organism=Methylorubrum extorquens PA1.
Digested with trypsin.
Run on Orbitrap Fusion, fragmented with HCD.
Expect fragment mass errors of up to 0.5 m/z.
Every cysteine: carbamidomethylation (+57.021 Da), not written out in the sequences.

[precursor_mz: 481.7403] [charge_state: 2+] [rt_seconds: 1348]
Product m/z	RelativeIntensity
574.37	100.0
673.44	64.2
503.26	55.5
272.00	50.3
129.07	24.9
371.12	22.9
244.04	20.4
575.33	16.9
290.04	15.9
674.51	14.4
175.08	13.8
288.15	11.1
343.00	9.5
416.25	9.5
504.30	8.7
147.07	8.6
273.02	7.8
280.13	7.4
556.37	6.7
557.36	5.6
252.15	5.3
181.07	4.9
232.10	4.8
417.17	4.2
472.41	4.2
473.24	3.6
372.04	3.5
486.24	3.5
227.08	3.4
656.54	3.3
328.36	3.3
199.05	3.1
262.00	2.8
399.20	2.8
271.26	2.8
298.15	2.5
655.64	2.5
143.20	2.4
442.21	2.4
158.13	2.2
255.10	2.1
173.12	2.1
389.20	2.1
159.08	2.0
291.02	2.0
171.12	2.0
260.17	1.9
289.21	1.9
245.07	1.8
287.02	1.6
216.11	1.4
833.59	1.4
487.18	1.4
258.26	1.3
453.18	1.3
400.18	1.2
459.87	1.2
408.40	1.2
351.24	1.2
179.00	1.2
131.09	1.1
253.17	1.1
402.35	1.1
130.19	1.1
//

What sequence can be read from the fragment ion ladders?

The precursor has m/z 481.7403 and charge 2+, which gives a neutral mass of 961.466 Da.

The y ions, taken from the C-terminus, build up from water plus a proton (19.018):
y1 175.08: +156.06 = R
y2 288.15: +113.07 = L/I
y3 416.25: +128.10 = K/Q
y4 503.26: +87.01 = S
y5 574.37: +71.11 = A
y6 673.44: +99.07 = V
Taking the last y ion from MH+ leaves 289.03 = a gap consistent with C(+57.02) + E

The b series is read from the N-terminus and starts from a proton (1.007):
b2 290.04: +289.03 = a gap consistent with C(+57.02) + E
b3 389.20: +99.16 = V

The steps fix <gap 289.03>VAS(K/Q)LR, where a mass stands for residues that they leave open. L stands for leucine or isoleucine, which have the same mass.

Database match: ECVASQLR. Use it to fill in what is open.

EC[Carbamidomethyl] weighs 289.073, for the gap of 289.03.
Total: 961.465 Da calculated, 961.466 Da from the precursor.

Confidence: secure, 99%
Fragment annotation:
y1-NH3 158.13
y1 175.08
y4++ 252.15
a2 262.00
b2-H2O 272.00
y2 288.15
b2 290.04
b3-H2O 371.12
b3-H2O isotope 372.04
b3 389.20
y3-NH3 399.20
y3 416.25
b4-H2O 442.21
y4-NH3 486.24
y4-NH3 isotope 487.18
y4 503.26
y4 isotope 504.30
y5-H2O 556.37
y5 574.37
y5 isotope 575.33
y6 673.44
y6 isotope 674.51